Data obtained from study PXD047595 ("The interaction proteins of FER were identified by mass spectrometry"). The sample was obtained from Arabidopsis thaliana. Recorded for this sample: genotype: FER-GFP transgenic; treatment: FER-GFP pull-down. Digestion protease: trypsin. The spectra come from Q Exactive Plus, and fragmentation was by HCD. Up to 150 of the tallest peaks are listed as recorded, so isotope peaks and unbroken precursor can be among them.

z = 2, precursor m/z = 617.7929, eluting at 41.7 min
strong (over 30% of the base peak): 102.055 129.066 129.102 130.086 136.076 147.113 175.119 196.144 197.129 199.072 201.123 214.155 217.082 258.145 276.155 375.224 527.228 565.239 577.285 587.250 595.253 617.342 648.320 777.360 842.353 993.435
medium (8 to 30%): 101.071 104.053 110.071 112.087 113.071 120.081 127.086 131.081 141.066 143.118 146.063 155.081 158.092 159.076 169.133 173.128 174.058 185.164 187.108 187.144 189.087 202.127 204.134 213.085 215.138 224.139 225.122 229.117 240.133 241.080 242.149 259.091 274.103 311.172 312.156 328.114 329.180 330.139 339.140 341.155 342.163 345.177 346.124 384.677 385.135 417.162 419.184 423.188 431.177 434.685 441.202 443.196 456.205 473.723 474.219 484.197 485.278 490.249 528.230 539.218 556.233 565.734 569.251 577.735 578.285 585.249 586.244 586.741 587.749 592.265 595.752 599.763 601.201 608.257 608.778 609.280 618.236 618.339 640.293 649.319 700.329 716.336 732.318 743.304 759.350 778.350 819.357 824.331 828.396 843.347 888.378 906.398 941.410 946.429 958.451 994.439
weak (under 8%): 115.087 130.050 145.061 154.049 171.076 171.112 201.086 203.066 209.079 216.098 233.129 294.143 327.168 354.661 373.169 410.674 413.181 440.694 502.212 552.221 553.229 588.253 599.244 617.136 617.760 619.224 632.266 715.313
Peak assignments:
m/z 147.11: y1
m/z 276.16: y2
m/z 375.22: y3
m/z 490.25: y4
m/z 577.29: y5
m/z 648.32: y6
m/z 777.36: y7
m/z 906.40: y8
m/z 993.44: y9
m/z 242.15: b2
m/z 329.18: b3
m/z 129.10: y1-H2O
m/z 130.09: y1-NH3
m/z 258.15: y2-H2O
m/z 759.35: y7-H2O
m/z 224.14: b2-H2O
m/z 225.12: b2-NH3
m/z 311.17: b3-H2O
m/z 312.16: b3-NH3
m/z 441.20: b4-NH3
m/z 569.25: b5-H2O
m/z 640.29: b6-H2O
m/z 842.35: b8-H2O
m/z 941.41: b9-H2O
m/z 101.07: a1
m/z 214.16: a2
m/z 274.10: int. ASD
m/z 328.11: int. SEE-H2O
m/z 346.12: int. SEE
m/z 373.17: int. ASDV
m/z 417.16: int. SEEA
m/z 431.18: int. SDVE
m/z 102.06: immonium E
m/z 578.29: y5 iso1
m/z 649.32: y6 iso1
m/z 994.44: y9 iso1
Candidate sequences: {"QLSEEASDVEK": 0.99}
Calculated mass: 1233.5725 Da
Error: -1.0 ppm
Explained intensity: 35%
Cleavages seen: 9 of 10
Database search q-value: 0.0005